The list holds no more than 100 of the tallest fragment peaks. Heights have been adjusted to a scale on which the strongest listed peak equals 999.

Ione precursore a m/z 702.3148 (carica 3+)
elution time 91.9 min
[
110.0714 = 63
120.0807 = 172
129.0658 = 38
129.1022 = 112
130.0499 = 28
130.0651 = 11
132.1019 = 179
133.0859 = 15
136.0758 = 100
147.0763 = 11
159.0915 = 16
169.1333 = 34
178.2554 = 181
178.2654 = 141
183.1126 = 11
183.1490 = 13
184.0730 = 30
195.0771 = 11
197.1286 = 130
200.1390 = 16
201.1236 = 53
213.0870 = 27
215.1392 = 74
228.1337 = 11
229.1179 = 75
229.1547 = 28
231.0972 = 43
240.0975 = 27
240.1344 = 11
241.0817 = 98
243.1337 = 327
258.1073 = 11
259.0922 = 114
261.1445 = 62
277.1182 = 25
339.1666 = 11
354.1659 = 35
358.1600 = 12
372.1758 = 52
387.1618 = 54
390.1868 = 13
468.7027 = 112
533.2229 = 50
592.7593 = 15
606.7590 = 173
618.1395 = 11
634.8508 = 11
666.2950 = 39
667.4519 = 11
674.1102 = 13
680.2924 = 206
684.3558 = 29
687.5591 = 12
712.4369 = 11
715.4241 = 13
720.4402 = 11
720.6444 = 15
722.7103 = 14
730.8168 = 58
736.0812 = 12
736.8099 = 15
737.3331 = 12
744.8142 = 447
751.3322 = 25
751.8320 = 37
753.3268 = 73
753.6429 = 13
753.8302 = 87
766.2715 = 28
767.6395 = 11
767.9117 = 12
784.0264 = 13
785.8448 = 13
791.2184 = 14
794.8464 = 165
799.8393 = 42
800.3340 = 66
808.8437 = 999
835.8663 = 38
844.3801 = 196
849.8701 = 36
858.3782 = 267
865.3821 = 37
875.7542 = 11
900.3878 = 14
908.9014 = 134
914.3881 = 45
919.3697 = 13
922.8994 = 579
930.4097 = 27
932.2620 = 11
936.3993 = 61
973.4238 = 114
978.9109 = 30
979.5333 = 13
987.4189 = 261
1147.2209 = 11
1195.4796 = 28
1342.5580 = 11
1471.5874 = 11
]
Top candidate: DRDRFMDEFFEQVEEI - 99%
Elemental formula: C92H133N23O32S
Calculated mass: 2103.9208 Da
Error: +0.9 ppm
Intensity explained: 65%
Cleavages seen: 10 of 15
Taxon: Homo sapiens
Ion assignments:
F immonium 120.0807
y1 132.1019
QV-CO internal 200.1390
VE-CO internal 201.1236
QV internal 228.1337
VE internal 229.1179
EE-CO internal 231.0972
EQ-H2O internal 240.0975
EE-H2O internal 241.0817
y2-H2O 243.1337
EQ internal 258.1073
EE internal 259.0922
y2 261.1445
EF internal 277.1182
VEE internal 358.1600
y3-H2O 372.1758
b3 387.1618
y3 390.1868
b7++ 468.7027
b8++ 533.2229
b9++ 606.7590
b10++ 680.2924
b11++ 744.8142
b12-H2O++ 799.8393
b12-NH3++ 800.3340
b12++ 808.8437
b13-NH3++ 849.8701
b13++ 858.3782
b14-NH3++ 914.3881
b7-NH3 919.3697
b14++ 922.8994
b7 936.3993
b15-NH3++ 978.9109
b15++ 987.4189
b9-NH3 1195.4796
b10-NH3 1342.5580
b11-NH3 1471.5874

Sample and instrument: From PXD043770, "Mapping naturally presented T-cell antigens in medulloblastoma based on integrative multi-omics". organism=Homo sapiens. The sample: material: brain tumor tissue; clinical group: medulloblastoma; extract: HLA class II immunoprecipitation (Tü39 and L243). Measurement was carried out with no protease digestion. The fragmentation method was HCD, and the measurements were made on Orbitrap Fusion Lumos.